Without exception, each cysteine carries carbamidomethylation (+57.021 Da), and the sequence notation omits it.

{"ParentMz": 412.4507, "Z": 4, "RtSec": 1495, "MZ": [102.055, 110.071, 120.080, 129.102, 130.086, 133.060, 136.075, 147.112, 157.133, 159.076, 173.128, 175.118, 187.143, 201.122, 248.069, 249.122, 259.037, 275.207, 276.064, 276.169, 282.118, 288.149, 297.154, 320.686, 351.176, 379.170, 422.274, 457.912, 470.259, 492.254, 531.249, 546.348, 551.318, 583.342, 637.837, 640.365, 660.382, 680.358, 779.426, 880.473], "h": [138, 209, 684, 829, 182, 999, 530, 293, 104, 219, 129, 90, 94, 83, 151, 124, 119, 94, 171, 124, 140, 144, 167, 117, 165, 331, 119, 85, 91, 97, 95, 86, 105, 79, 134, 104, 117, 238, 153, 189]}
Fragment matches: 102.055 [imm(E)] | 110.071 [imm(H)] | 120.080 [imm(F)] | 129.102 [y1-H2O] | 130.086 [y1-NH3] | 147.112 [y1] | 248.069 [a2] | 275.207 [y2] | 276.064 [b2] | 282.118 [SGH internal] | 379.170 [PSGH internal] | 422.274 [y3] | 457.912 [y12+++] | 492.254 [PSGHL internal] | 551.318 [y4] | 637.837 [y11++] | 680.358 [y5] | 779.426 [y6] | 880.473 [y7]
Call: DCPSGHLTVEEFKK (99%)
Calculated mass: 1645.7770 Da
Precursor mass error: -2.0 ppm
Share of listed intensity explained: 53%
Bond coverage: 9 of 13
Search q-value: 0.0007
Protein: Neurocalcin homolog isoform X2 (LOC116305731, A0A6P8J169)
Location: 37-50
Measured neutral mass: 1645.774 Da
Stretches of unproven order: D1-C2, S4-L7

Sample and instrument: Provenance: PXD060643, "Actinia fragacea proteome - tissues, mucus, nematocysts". The specimen is from Actinia fragacea. Conditions of this sample: extract: SDT buffer protein extract, trypsin digest. Protein cleavage by trypsin. Acquisition: HCD on Q Exactive HF.